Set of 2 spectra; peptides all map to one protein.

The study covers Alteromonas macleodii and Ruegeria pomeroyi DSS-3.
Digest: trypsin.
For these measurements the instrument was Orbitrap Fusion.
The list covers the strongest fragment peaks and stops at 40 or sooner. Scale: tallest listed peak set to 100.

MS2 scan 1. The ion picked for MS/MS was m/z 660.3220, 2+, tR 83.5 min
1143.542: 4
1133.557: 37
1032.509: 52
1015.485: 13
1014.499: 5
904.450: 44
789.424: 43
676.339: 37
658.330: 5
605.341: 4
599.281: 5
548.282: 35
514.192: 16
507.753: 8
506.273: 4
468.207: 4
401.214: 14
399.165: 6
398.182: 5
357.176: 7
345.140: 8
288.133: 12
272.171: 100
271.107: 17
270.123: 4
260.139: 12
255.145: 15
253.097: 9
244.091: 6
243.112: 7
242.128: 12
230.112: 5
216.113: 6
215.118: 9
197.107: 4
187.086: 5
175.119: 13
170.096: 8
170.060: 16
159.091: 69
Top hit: WTQDLQFEPR (0.99)
Assigned peaks:
| m/z | ion |
|---|---|
| 159.091 | Imm-W |
| 175.119 | y1+ |
| 230.112 | internal TQ |
| 244.091 | internal QD |
| 255.145 | y2-NH3+ |
| 260.139 | a2+ |
| 270.123 | b2-H2O+ |
| 272.171 | y2+ |
| 288.133 | b2+ |
| 345.140 | internal TQD |
| 357.176 | internal QDL |
| 398.182 | b3-H2O+ |
| 399.165 | b3-NH3+ |
| 401.214 | y3+ |
| 507.753 | y8-H2O++ |
| 514.192 | b4-NH3+ |
| 548.282 | y4+ |
| 658.330 | y5-H2O+ |
| 676.339 | y5+ |
| 789.424 | y6+ |
| 904.450 | y7+ |
| 1014.499 | y8-H2O+ |
| 1015.485 | y8-NH3+ |
| 1032.509 | y8+ |
| 1133.557 | y9+ |

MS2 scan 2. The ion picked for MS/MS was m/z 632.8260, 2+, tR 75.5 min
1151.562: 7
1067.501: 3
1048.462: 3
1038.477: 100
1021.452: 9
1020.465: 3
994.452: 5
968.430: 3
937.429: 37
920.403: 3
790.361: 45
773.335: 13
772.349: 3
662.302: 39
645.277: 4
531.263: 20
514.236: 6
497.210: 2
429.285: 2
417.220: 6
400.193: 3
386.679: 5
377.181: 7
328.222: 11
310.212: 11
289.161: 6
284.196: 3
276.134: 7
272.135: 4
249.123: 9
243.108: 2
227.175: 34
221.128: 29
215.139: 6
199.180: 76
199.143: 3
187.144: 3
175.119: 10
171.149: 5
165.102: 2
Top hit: IITFQMNQNR (0.99)
Assigned peaks:
| m/z | ion |
|---|---|
| 175.119 | y1+ |
| 187.144 | internal IT-CO |
| 199.180 | a2+ |
| 215.139 | internal IT |
| 221.128 | internal TF-CO |
| 227.175 | b2+ |
| 243.108 | internal NQ |
| 249.123 | internal TF |
| 272.135 | y2-NH3+ |
| 276.134 | internal FQ |
| 289.161 | y2+ |
| 310.212 | b3-H2O+ |
| 328.222 | b3+ |
| 377.181 | internal TFQ |
| 400.193 | y3-NH3+ |
| 417.220 | y3+ |
| 514.236 | y4-NH3+ |
| 531.263 | y4+ |
| 645.277 | y5-NH3+ |
| 662.302 | y5+ |
| 773.335 | y6-NH3+ |
| 790.361 | y6+ |
| 920.403 | y7-NH3+ |
| 937.429 | y7+ |
| 1020.465 | y8-H2O+ |
| 1021.452 | y8-NH3+ |
| 1038.477 | y8+ |
| 1151.562 | y9+ |

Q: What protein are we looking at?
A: Oligopeptide/dipeptide ABC transporter, periplasmic substrate-binding protein (SPO3774, Q5LLZ1, Ruegeria pomeroyi).

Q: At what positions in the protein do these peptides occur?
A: WTQDLQFEPR (63-72), IITFQMNQNR (275-284).

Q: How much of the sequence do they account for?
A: 20 out of 519 residues (4%).